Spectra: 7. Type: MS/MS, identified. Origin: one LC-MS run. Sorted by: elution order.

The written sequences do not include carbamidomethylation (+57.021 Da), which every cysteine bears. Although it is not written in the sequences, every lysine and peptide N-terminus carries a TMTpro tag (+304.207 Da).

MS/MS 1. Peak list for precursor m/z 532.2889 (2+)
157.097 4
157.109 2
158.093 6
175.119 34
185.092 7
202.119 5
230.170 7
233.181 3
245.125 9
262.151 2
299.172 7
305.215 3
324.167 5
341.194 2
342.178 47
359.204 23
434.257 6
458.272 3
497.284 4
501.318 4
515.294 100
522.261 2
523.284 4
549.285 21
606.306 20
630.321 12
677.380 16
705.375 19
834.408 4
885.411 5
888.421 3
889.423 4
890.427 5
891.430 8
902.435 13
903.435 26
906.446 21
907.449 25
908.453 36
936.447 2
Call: EDGVPSR [high]
Modifications: only the fixed ones
Assigned peaks: 515.294 -> y5; 342.178 -> y3-NH3; 175.119 -> y1; 359.204 -> y3; 549.285 -> b2; 606.306 -> b3; 705.375 -> b4; 677.380 -> a4; 630.321 -> y6; 245.125 -> y2-NH3; 185.092 -> int. PS; 434.257 -> b1; 158.093 -> y1-NH3; 523.284 -> p-H2O²⁺; 497.284 -> y5-H2O; 157.097 -> int. GV; 305.215 -> tag ion; 458.272 -> y4; 341.194 -> y3-H2O; 262.151 -> y2; 157.109 -> y1-H2O

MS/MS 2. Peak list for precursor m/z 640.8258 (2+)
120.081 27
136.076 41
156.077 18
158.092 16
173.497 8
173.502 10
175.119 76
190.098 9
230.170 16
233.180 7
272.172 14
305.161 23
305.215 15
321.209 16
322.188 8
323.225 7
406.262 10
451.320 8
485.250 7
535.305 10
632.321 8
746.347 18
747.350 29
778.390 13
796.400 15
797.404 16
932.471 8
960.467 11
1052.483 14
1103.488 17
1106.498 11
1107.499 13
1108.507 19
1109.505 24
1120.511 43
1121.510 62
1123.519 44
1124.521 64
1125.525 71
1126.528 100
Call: TESSSYFR [high]
Modifications: only the fixed ones
Assigned peaks: 175.119 -> y1; 136.076 -> imm Y; 120.081 -> imm F; 305.161 -> y2-NH3; 746.347 -> y6; 158.092 -> y1-NH3; 796.400 -> b5; 305.215 -> tag ion; 778.390 -> b5-H2O; 406.262 -> b1; 535.305 -> b2; 322.188 -> y2; 485.250 -> y3

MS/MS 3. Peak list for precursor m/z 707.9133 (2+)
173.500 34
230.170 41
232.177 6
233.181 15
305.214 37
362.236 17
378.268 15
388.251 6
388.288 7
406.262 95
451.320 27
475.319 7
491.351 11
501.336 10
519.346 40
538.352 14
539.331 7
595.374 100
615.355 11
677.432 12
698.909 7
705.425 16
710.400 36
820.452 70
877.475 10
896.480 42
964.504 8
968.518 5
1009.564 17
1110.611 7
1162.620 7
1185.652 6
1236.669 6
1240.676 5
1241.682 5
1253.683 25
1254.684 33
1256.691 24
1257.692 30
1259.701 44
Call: TIWDGSK [high]
Modifications: only the fixed ones
Species: Rattus norvegicus
Assigned peaks: 595.374 -> y3; 406.262 -> b1; 820.452 -> b4; 896.480 -> y5; 519.346 -> b2; 305.214 -> tag ion; 710.400 -> y4; 451.320 -> y1; 1009.564 -> y6; 705.425 -> b3; 378.268 -> a1; 538.352 -> y2; 677.432 -> a3; 491.351 -> a2; 501.336 -> b2-H2O; 877.475 -> b5; 964.504 -> b6; 698.909 -> p-H2O²⁺

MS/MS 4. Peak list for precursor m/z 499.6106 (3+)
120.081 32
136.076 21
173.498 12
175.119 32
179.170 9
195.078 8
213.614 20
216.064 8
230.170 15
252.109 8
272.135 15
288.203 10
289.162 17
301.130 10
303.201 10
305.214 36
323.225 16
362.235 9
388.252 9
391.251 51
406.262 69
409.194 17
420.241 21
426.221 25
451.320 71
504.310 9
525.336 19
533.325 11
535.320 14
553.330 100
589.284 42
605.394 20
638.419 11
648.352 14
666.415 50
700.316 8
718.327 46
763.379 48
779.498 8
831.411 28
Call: TFLLEYHNR [high]
Modifications: only the fixed ones
Species: Rattus norvegicus
Assigned peaks: 553.330 -> b2; 406.262 -> b1; 666.415 -> b3; 718.327 -> y5; 589.284 -> y4; 305.214 -> tag ion; 175.119 -> y1; 120.081 -> imm F; 831.411 -> y6; 426.221 -> y3; 136.076 -> imm Y; 213.614 -> y3²⁺; 525.336 -> a2; 409.194 -> y3-NH3; 289.162 -> y2; 272.135 -> y2-NH3; 535.320 -> b2-H2O; 638.419 -> a3; 301.130 -> int. YH; 779.498 -> b4; 700.316 -> y5-H2O; 252.109 -> int. HN

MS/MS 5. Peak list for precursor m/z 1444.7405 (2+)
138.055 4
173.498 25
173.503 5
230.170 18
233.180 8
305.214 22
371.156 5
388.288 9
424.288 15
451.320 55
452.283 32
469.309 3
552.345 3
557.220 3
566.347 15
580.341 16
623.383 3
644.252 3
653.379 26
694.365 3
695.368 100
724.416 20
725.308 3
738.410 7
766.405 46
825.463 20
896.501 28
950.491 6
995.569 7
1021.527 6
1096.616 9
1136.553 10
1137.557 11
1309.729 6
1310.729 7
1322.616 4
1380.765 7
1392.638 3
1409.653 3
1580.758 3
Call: FQDAPSADGESVAGGVTVATASDK [high]
Modifications: only the fixed ones
Species: Rattus norvegicus
Assigned peaks: 695.368 -> b3; 451.320 -> y1; 766.405 -> b4; 452.283 -> b1; 896.501 -> y6; 653.379 -> y3; 305.214 -> tag ion; 825.463 -> y5; 724.416 -> y4; 580.341 -> b2; 566.347 -> y2; 424.288 -> a1; 1137.557 -> b8 iso1; 1136.553 -> b8; 1096.616 -> y8; 738.410 -> a4; 1380.765 -> y12; 995.569 -> y7; 1310.729 -> y11 iso1; 1021.527 -> b7; 1309.729 -> y11; 950.491 -> b6; 371.156 -> int. DAPS; 1322.616 -> b10; 557.220 -> int. PSADGE; 1409.653 -> b11; 552.345 -> a2

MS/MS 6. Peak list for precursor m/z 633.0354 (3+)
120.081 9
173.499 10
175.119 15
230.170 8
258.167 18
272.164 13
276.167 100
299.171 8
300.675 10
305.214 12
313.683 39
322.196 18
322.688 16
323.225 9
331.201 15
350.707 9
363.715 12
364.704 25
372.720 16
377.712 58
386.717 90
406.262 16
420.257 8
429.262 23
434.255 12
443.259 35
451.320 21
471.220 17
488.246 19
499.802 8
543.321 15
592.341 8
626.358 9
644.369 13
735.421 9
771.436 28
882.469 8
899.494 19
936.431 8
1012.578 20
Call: THTQILQGLIPDTR [high]
Modifications: only the fixed ones
Assigned peaks: 276.167 -> y2; 386.717 -> b4²⁺; 377.712 -> b4-H2O²⁺; 313.683 -> b3-H2O²⁺; 443.259 -> b5²⁺; 771.436 -> y7; 1012.578 -> y9; 899.494 -> y8; 488.246 -> y4; 471.220 -> y4-NH3; 322.688 -> b3²⁺; 406.262 -> b1; 543.321 -> b2; 175.119 -> y1; 272.164 -> b2²⁺; 644.369 -> b3; 434.255 -> b5-H2O²⁺; 305.214 -> tag ion; 626.358 -> b3-H2O; 592.341 -> b8²⁺; 882.469 -> y8-NH3; 299.171 -> int. LQG; 499.802 -> b6²⁺

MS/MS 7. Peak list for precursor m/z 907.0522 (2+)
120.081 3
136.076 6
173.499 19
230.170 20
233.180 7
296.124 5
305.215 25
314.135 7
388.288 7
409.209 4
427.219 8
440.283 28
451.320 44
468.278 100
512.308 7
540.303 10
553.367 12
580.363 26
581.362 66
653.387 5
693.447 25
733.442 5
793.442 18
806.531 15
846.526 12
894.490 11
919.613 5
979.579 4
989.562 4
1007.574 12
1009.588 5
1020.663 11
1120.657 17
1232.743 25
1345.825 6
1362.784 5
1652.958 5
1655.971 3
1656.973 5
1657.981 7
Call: YLPDTLLLEK [high]
Modifications: only the fixed ones
Species: Rattus norvegicus
Assigned peaks: 468.278 -> b1; 581.362 -> b2; 451.320 -> y1; 440.283 -> a1; 580.363 -> y2; 693.447 -> y3; 305.215 -> tag ion; 1232.743 -> y8; 793.442 -> b4; 1120.657 -> b7; 806.531 -> y4; 553.367 -> a2; 1007.574 -> b6; 894.490 -> b5; 1020.663 -> y6; 540.303 -> int. PDTLL; 427.219 -> int. LPDT; 314.135 -> int. PDT; 1345.825 -> y9; 136.076 -> imm Y; 296.124 -> int. PDT-H2O; 1362.784 -> b9; 653.387 -> int. PDTLLL; 919.613 -> y5; 989.562 -> b6-H2O; 979.579 -> a6

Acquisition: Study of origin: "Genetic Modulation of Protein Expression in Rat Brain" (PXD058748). Source species: Rattus norvegicus. Conditions of this sample: material: whole brain. Enzyme: trypsin. Spectra were recorded on Orbitrap Fusion using HCD fragmentation.